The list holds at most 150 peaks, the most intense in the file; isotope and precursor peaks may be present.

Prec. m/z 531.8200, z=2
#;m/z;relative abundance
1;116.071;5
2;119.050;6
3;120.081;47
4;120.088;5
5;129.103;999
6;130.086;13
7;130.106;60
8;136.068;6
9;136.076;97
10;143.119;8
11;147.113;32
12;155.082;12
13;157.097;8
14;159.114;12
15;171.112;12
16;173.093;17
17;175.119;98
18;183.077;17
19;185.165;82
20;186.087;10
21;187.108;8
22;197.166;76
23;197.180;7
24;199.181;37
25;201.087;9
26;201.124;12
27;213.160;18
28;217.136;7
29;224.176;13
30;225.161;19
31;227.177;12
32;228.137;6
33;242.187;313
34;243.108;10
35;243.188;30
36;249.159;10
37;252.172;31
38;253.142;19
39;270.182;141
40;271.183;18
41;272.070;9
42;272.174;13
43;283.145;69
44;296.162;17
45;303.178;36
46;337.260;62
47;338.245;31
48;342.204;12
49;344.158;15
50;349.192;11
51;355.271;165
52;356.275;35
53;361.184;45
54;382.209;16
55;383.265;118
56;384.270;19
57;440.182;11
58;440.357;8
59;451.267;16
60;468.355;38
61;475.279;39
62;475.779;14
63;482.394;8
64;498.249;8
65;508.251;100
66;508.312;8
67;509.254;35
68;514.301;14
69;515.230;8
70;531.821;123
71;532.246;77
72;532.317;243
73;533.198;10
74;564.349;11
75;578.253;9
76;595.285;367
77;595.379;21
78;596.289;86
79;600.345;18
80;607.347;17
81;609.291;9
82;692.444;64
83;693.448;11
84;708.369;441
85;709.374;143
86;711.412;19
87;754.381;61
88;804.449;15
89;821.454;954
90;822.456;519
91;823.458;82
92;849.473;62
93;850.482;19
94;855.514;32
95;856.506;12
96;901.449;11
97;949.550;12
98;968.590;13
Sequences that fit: {"IKLLSFGER": "99%"}
Formula: C49H83N13O13
Intensity explained: 57%
Taxon: Homo sapiens
Neutral mass: 1061.625 Da
Stretches of unproven order: G7-E8
What each peak is: y7 at 821.45, y7 13C at 822.46, y6 at 708.37, y5 at 595.29, b2 at 242.19, b3 at 355.27, y6 13C at 709.37, prec++ at 531.82, y4 at 508.25, y1 at 175.12, y5 13C at 596.29, y7 13C2 at 823.46, b3-H2O at 337.26, imm F at 120.08, y3 at 361.18, y8++ at 475.28, b4 at 468.36, internal LL-CO at 199.18, y4 13C at 509.25, b3 13C at 356.28, b3-NH3 at 338.25, b2 13C at 243.19, b2-NH3 at 225.16, y3-NH3 at 344.16, y8++ 13C at 475.78, b2-H2O at 224.18, y8 at 949.55, internal LL at 227.18, internal LS at 201.12, y5-NH3 at 578.25

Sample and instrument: The material is from Homo sapiens. The protease used was trypsin. Peptide fragmentation: HCD.